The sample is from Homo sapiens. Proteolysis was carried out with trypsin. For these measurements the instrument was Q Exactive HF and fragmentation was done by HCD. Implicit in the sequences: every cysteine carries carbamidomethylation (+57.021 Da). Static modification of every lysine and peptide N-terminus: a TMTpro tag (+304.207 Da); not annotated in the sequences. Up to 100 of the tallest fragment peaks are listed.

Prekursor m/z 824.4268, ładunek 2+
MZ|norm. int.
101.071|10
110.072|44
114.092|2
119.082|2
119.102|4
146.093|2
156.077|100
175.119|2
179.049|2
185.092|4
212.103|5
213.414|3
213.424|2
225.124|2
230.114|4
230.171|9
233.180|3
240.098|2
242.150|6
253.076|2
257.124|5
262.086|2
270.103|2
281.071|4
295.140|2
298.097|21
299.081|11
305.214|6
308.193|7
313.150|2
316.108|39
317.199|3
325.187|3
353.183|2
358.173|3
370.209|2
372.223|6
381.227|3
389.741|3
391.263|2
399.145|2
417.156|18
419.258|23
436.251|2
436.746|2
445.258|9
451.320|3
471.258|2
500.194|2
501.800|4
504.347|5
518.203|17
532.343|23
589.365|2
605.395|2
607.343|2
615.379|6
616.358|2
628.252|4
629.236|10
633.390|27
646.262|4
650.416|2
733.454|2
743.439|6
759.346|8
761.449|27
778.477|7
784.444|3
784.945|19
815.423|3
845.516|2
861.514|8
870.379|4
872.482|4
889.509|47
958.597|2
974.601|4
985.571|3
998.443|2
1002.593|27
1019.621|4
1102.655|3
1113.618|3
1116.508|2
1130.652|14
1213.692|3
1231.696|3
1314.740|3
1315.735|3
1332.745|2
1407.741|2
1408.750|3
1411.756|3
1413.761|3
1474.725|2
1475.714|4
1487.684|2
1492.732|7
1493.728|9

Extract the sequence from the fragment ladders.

Precursor record: m/z 824.4268 | charge 2+ | neutral mass 1646.839 Da.

y series from the C-terminal end, starting value H2O + H+ (19.018):
y1 156.077: +137.059 = H
y2 316.108: +160.031 = C(+57.02)
y3 417.156: +101.048 = T
y4 518.203: +101.047 = T
y5 646.262: +128.059 = Q
y6 759.346: +113.084 = L/I
y(n) 1116.508: +357.162 = residues left unassigned
MH+ exceeds the last y ion by 531.34, corresponding to a gap that may be A + R, or L/I + N, or Q + V, after taking off the terminal +304.21 (this step gives no order)

In the b series, reading runs from the N-terminus and begins at a proton (1.007):
b1 419.258: +418.251 = N with the terminal +304.21
b2 532.343: +113.085 = L/I
b3 633.390: +101.047 = T
b4 761.449: +128.059 = Q
b5 889.509: +128.060 = Q
b6 1002.593: +113.084 = L/I
b7 1130.652: +128.059 = Q
b8 1231.696: +101.044 = T
b9 1332.745: +101.049 = T
Taking water and the last b ion from MH+ leaves 297.09 = a gap that may be C(+57.02) + H (this step gives no order)

The match is NLTQQLQTTCH (calculated mass 1646.837 Da). The ladders do not distinguish L from I.

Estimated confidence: confident
Ion assignments:
imm(Q): 101.07
imm(H): 110.07
y1: 156.08
internal TQ-H2O: 212.10
internal TQ: 230.11
internal QL: 242.15
internal QQ: 257.12
internal TC: 262.09
y2-H2O: 298.10
cleaved tag: 305.21
y2: 316.11
internal TQQ: 358.17
internal QQL: 370.21
a1: 391.26
y3-H2O: 399.15
y3: 417.16
b1: 419.26
internal LTQQ: 471.26
y4-H2O: 500.19
a2: 504.35
y4: 518.20
b2: 532.34
a3: 605.40
b3-H2O: 615.38
b3-NH3: 616.36
y5-H2O: 628.25
y5-NH3: 629.24
b3: 633.39
y5: 646.26
a4: 733.45
b4-H2O: 743.44
y6: 759.35
b4: 761.45
precursor-H2O 2+: 815.42
a5: 861.51
y7-NH3: 870.38
b5-NH3: 872.48
b5: 889.51
a6: 974.60
b6-NH3: 985.57
y8-NH3: 998.44
b6: 1002.59
a7: 1102.66
b7-NH3: 1113.62
y9: 1116.51
b7: 1130.65
b8-H2O: 1213.69
b8: 1231.70
b9-H2O: 1314.74
b9-H2O isotope: 1315.74
b9: 1332.75